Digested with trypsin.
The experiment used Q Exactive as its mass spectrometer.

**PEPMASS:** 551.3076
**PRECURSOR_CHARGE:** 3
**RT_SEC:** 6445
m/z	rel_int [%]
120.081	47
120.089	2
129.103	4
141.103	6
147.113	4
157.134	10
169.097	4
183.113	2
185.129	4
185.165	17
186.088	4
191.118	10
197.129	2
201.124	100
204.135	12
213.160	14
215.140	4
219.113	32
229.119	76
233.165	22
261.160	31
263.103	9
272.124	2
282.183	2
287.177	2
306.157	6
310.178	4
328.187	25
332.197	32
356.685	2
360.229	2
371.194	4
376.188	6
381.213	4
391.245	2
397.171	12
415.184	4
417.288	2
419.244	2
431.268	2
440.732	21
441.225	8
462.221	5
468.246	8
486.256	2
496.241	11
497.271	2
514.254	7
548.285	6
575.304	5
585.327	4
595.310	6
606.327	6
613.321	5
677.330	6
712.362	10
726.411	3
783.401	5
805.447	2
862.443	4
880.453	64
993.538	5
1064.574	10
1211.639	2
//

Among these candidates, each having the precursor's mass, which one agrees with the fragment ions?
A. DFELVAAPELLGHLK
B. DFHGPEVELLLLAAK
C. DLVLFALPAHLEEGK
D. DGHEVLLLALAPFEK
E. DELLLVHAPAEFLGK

Candidate C: DLVLFALPAHLEEGK. b and y ions with a match: 2 for A, 2 for B, 16 for C, 1 for D and 3 for E.

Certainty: 99%
What each peak is: 147.113 [y1], 204.135 [y2], 462.221 [y4], 575.304 [y5], 712.362 [y6], 356.685 [y6++], 783.401 [y7], 880.453 [y8], 440.732 [y8++], 993.538 [y9], 497.271 [y9++], 1064.574 [y10], 1211.639 [y11], 606.327 [y11++], 229.119 [b2], 328.187 [b3], 129.103 [y1-H2O], 862.443 [y8-H2O], 310.178 [b3-H2O], 201.124 [a2], 141.103 [int(PA-CO)], 157.134 [int(AL-CO)], 169.097 [int(PA)], 185.129 [int(AL)], 185.165 [int(LV-CO)], 191.118 [int(FA-CO)], 213.160 [int(LV)], 219.113 [int(FA)], 233.165 [int(LF-CO)], 261.160 [int(LF)], 282.183 [int(ALP)], 306.157 [int(PAH)], 332.197 [int(LFA)], 360.229 [int(VLF)], 419.244 [int(LPAH)], 431.268 [int(VLFA)], 548.285 [int(PAHLE)], 677.330 [int(PAHLEE)], 120.081 [imm F]